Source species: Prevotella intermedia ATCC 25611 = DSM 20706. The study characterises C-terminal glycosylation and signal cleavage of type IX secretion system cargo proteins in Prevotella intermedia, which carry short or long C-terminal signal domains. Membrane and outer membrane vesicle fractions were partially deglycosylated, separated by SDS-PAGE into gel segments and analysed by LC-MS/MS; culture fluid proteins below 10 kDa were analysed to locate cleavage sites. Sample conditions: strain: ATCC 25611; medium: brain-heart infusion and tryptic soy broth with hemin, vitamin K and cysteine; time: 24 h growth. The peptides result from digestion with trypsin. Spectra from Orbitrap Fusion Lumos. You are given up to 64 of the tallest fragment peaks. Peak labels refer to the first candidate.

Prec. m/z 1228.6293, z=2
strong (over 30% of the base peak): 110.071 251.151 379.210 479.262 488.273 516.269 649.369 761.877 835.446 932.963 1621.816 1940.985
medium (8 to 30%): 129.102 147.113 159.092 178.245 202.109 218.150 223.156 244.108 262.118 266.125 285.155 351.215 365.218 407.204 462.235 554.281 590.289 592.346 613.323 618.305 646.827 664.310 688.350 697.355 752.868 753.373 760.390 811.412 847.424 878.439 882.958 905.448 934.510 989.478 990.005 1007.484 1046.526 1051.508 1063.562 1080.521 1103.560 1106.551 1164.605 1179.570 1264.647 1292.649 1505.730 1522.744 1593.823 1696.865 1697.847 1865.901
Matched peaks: y1 +K = 147.11; y2 +A = 218.15; y3 +F = 365.22; y4 +N = 479.26; y5 +L = 592.35; y6 +G = 649.37; y7 +W = 835.45; y8 +V = 934.51; y9 +E = 1063.56; y10 +T = 1164.61; y15 = 1696.87; y17 +PF = 1940.99; y20++ +GAH = 1103.56; b2 +HL = 251.15; b4 +GA = 379.21; b5 +H = 516.27; b6 +P = 613.32; b7 +F = 760.39; b8 +S = 847.42; b10 +GF = 1051.51; b11 +Q = 1179.57; b11++ = 590.29; b12 +L = 1292.65; b12++ = 646.83; b13++ +T = 697.36; b14 +E = 1522.74; b14++ = 761.88; b15 +V = 1621.82; b15++ = 811.41; b17++ +WG = 932.96; b19++ +LN = 1046.53; y1-H2O = 129.10; y4-NH3 = 462.24; b13-H2O++ = 688.35; b14-NH3 = 1505.73; b14-H2O++ = 752.87; a2 = 223.16; a4 = 351.22; a5 = 488.27; a15 = 1593.82; internal-WG = 244.11; internal-NF = 262.12; internal-GAH = 266.13; internal-GLN = 285.16; internal-PFSGFQ = 664.31; Imm-H = 110.07; Imm-W = 159.09; b14-H2O++ 13C = 753.37
Top candidate: HLGAHPFSGFQLTEVWGLNFAK 0.50; alternatively HLGAHPFSGFQITEVWGLNFAK 0.50
Precursor neutral mass: 2455.244 Da